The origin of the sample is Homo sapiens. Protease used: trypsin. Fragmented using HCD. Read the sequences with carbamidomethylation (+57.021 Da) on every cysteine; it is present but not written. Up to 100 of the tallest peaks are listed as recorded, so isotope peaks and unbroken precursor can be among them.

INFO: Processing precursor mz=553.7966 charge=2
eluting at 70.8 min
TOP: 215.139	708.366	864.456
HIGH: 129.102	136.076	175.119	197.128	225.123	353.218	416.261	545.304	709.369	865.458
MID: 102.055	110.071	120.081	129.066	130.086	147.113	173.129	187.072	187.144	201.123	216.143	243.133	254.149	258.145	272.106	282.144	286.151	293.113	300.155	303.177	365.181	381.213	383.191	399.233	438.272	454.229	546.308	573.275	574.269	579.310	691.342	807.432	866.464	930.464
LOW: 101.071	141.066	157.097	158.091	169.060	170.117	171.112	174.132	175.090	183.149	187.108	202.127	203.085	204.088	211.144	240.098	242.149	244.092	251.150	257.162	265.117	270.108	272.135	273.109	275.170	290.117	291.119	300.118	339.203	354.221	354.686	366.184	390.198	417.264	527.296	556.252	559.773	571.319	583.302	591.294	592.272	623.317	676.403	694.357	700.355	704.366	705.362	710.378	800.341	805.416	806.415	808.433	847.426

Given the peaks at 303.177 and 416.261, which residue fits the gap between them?
Delta = 113.084; match: leucine or isoleucine (L/I) (residue mass 113.084).

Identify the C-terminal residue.
Arginine, symbol R.

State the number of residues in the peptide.
Its length is 9 residues.

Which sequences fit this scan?
EIGVYELQR
Confidence: high
Could also be: none found

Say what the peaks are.
y1 175.119
y2 303.177
y3 416.261
y4 545.304
y5 708.366
y5++ 354.686
y6 807.432
y7 864.456
b2 243.133
b3 300.155
y1-NH3 158.091
y2-NH3 286.151
y3-NH3 399.233
y4-H2O 527.296
y7-NH3 847.426
b2-H2O 225.123
b3-H2O 282.144
b4-H2O 381.213
a1 102.055
a2 215.139
int GV-CO 129.102
int GV 157.097
int IG 171.112
int LQ 242.149
int YE-CO 265.117
int YE 293.113
Q immonium 101.071
Y immonium 136.076
a2 isotope 216.143
y3 isotope 417.264
y4 isotope 546.308
y5 isotope 709.369
y5 2nd isotope 710.378
y6 isotope 808.433
y7 isotope 865.458
y7 2nd isotope 866.464

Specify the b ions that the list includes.
b2 and b3.

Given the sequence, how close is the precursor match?
The m/z should be 553.7957 in theory, so the error is +1.7 ppm.

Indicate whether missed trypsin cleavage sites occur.
The peptide contains none.